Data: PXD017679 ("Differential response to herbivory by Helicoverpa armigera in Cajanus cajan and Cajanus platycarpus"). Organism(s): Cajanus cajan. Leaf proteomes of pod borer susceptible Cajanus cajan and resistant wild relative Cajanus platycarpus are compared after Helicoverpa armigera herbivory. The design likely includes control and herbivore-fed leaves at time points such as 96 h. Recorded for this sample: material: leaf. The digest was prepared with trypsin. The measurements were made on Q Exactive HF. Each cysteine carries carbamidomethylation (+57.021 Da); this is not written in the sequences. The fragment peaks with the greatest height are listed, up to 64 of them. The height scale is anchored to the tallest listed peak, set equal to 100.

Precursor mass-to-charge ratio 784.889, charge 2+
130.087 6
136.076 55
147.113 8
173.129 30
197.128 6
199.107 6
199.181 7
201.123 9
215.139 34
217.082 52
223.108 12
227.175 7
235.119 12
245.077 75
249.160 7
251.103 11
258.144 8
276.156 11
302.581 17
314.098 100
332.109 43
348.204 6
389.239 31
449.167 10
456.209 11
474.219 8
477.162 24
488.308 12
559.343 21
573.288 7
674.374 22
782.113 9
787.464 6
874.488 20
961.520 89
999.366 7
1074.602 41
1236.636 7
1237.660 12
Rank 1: DESYISSLDAVLEK [99%]
Molecular formula: C68H109N15O27 | Bonds covered: 11 of 13 | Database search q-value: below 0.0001 | Neutral mass: 1567.763 Da | Residues whose order the peaks leave open: D1-E2, S7-L8
Fragment matches: y_1-NH3 130.087; immonium Y 136.076; y_1 147.113; int. IS-CO 173.129; int. IS 201.123; a_2 217.082; int. SY-CO 223.108; b_2 245.077; int. SY 251.103; y_2-H2O 258.144; y_2 276.156; b_3-H2O 314.098; b_3 332.109; y_3 389.239; b_4-H2O 477.162; y_4 488.308; y_5 559.343; y_6 674.374; y_8 874.488; y_9 961.520; y_10 1074.602; y_11 1237.660